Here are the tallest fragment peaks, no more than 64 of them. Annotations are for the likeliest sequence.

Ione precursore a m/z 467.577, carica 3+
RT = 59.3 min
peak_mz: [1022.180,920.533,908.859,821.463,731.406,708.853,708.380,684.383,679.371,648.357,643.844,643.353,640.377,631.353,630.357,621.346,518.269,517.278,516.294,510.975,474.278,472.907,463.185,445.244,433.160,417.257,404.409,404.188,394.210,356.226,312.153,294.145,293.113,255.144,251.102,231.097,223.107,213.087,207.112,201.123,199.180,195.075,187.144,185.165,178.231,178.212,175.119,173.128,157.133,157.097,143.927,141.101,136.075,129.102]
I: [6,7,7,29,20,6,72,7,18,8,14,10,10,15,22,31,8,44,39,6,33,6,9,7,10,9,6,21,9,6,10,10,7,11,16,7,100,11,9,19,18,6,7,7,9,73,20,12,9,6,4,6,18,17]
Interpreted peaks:
  175.119 y1 +R
  417.257 y2 +K(gg)
  474.278 y3 +G
  621.346 y4 +F
  708.380 y5 +S
  821.463 y6 +L
  920.533 y7 +V
  251.102 b2 +SY
  463.185 b4-H2O
  223.107 a2
  136.075 Y immonium
Candidate peptides: {"SYETVLSFGK(gg)R": "99%"}
Backbone bonds with an ion: 8 of 10
Taxon: Homo sapiens
Precursor neutral mass: 1399.709 Da

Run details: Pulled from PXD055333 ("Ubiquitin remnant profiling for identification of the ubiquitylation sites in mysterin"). Organism: Homo sapiens. Experimental condition: strain: HEK293T; material: cells; genotype: mysterin RING finger and RZ finger mutant (H4014N/H4509A) overexpression; extract: K-ε-GG ubiquitin remnant peptide enrichment. The protease used was trypsin. The instrument in this experiment was Orbitrap Fusion Lumos; ions were fragmented by HCD.